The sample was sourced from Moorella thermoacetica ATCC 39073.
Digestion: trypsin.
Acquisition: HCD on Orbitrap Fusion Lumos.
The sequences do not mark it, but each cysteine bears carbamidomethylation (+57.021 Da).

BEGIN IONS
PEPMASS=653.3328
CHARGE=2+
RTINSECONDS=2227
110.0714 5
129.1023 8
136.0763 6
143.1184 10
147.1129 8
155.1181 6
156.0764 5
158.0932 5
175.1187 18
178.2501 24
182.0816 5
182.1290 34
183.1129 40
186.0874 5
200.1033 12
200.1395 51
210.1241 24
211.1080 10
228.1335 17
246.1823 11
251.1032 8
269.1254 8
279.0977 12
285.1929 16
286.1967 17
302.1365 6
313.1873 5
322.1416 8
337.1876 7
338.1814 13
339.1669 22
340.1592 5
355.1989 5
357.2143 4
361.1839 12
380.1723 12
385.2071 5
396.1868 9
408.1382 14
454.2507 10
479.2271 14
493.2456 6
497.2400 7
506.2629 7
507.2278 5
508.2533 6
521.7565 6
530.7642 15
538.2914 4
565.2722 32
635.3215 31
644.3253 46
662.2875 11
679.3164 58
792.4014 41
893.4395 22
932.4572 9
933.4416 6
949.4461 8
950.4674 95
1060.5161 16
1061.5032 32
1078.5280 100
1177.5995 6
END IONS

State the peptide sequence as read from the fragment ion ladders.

Given a precursor m/z of 653.3328 and a charge of 2+, the neutral mass equals 1304.651 Da.

Reading the y ions from the C-terminus, with water plus a proton (19.018) as the start:
y1 175.1187: +156.1009 = R
y ion 361.1839: +186.0652 = a mass that would fit W, or A + D, or E + G
y ion 508.2533: +147.0694 = F
y ion 565.2722: +57.0189 = G
y ion 679.3164: +114.0442 = N
y ion 792.4014: +113.0850 = L/I
y ion 893.4395: +101.0381 = T
y ion 950.4674: +57.0279 = G
y ion 1078.5280: +128.0606 = Q
y ion 1177.5995: +99.0715 = V
Gap from the last y ion to MH+: 128.06 = Q

These singly charged ions give only part of the sequence: QVQGTLNGF(186.0652 Da)R. L is written for L/I.

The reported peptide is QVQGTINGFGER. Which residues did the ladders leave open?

GE weighs 186.064, for the gap of 186.0652.
Whole peptide: calculated 1304.647 Da, measured 1304.651.

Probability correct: 99%
Matched peaks:
158.0932: y(1)-NH3
175.1187: y(1)
186.0874: internal-QG
200.1395: a(2)
210.1241: b(2)-H2O
211.1080: b(2)-NH3
228.1335: b(2)
338.1814: b(3)-H2O
339.1669: b(3)-NH3
340.1592: y(6)^2+
361.1839: y(3)
396.1868: b(4)-NH3
497.2400: b(5)-NH3
508.2533: y(4)
530.7642: y(10)-H2O^2+
565.2722: y(5)
644.3253: parent-H2O^2+
662.2875: y(6)-NH3
679.3164: y(6)
792.4014: y(7)
893.4395: y(8)
932.4572: y(9)-H2O
933.4416: y(9)-NH3
950.4674: y(9)
1060.5161: y(10)-H2O
1061.5032: y(10)-NH3
1078.5280: y(10)
1177.5995: y(11)